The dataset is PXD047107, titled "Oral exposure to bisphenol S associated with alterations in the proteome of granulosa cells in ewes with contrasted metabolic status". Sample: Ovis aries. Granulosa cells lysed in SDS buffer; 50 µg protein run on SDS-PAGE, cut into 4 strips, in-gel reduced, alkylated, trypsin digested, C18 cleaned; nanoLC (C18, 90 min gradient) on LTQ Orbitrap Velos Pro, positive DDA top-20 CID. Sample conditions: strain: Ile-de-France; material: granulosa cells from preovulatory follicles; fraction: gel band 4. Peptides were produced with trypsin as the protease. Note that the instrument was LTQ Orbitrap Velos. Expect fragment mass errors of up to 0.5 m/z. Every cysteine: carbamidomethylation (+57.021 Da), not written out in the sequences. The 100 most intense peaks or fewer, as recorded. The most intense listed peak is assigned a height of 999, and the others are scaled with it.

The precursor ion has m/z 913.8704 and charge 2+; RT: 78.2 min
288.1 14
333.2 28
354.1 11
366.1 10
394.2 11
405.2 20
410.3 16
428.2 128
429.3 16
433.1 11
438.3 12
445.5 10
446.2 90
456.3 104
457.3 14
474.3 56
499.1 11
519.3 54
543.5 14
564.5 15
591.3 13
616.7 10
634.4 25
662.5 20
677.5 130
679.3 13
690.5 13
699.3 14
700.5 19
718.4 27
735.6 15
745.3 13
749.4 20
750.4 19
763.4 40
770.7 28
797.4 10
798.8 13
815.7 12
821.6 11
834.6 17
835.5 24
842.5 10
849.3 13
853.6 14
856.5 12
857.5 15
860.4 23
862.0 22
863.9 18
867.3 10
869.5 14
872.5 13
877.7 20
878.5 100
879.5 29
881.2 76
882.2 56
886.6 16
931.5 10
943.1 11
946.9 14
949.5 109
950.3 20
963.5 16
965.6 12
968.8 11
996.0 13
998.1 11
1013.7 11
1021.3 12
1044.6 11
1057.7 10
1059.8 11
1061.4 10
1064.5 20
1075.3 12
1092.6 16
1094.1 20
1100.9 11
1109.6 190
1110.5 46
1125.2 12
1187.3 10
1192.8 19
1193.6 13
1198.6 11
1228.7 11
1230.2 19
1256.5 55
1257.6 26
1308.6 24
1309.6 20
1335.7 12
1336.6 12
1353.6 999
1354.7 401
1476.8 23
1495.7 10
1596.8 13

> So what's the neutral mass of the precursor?
Taking the proton mass 1.00728 off the m/z and then multiplying by 2 gives 1825.726 Da.

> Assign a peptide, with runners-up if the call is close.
{"ETGWPFCADEDWGEK": "99%"}

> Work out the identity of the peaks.
m/z 333.2: y3
m/z 519.3: y4
m/z 634.4: y5
m/z 763.4: y6
m/z 1109.6: y9
m/z 1256.5: y10
m/z 1353.6: y11
m/z 677.5: y11++
m/z 770.7: y12++
m/z 474.3: b4
m/z 718.4: b6
m/z 1064.5: b9
m/z 1308.6: b11
m/z 456.3: b4-H2O
m/z 1476.8: b12-H2O
m/z 446.2: a4
m/z 878.5: y7 or b7
m/z 949.5: y8 or b8
m/z 457.3: b4-H2O isotope
m/z 1110.5: y9 isotope
m/z 1257.6: y10 isotope
m/z 1309.6: b11 isotope
m/z 1354.7: y11 isotope

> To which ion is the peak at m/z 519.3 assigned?
The ion observed at m/z 519.3 is y4. It represents the last 4 residues (WGEK), charge 1+.

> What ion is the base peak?
The peak at m/z 1353.6 is assigned to y11, which represents the last 11 residues (PFCADEDWGEK), charge 1+.

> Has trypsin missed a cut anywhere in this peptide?
Count: 0.